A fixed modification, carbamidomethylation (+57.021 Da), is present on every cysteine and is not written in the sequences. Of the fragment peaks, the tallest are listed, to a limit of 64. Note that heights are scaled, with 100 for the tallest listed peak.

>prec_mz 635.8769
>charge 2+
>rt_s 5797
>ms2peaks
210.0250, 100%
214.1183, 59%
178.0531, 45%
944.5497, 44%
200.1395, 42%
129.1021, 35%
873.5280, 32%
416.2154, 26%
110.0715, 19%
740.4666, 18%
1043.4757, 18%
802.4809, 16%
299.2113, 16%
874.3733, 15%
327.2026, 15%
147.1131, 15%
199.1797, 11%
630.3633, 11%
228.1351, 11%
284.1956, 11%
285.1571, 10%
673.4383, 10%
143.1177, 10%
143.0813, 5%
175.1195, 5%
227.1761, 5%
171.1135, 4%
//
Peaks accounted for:
| m/z | ion |
|---|---|
| 214.1183 | b(3) |
| 944.5497 | y(9) |
| 129.1021 | y(1)-H2O |
| 873.5280 | y(8) |
| 802.4809 | y(7) |
| 327.2026 | b(4) |
| 147.1131 | y(1) |
| 673.4383 | y(6) |
| 143.0813 | b(2) |
Candidate sequences:
  AAALAAEITGVRK, probability 0.99
Mods: none
Formula: C55H99N17O17
Calculated monoisotopic mass: 1269.7405 Da
Precursor mass error: -1.0 ppm
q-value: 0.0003
From protein: Ribosomal RNA small subunit methyltransferase I (rsmI, Q88N86)
Position in protein: 268-280
Protein's organism: Pseudomonas putida
Neutral mass: 1269.739 Da
Stretches of unproven order: I8-R12

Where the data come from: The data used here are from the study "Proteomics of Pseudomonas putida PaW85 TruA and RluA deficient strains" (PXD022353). Derived from Pseudomonas putida KT2440. Sample conditions: strain: PaW85 (KT2440 isogenic); material: whole cells; genotype: rluA deletion; medium: M9 glucose + casamino acids; time: mid-log phase. Proteins were subjected to digestion with trypsin. Instrument for these spectra: LTQ Orbitrap XL.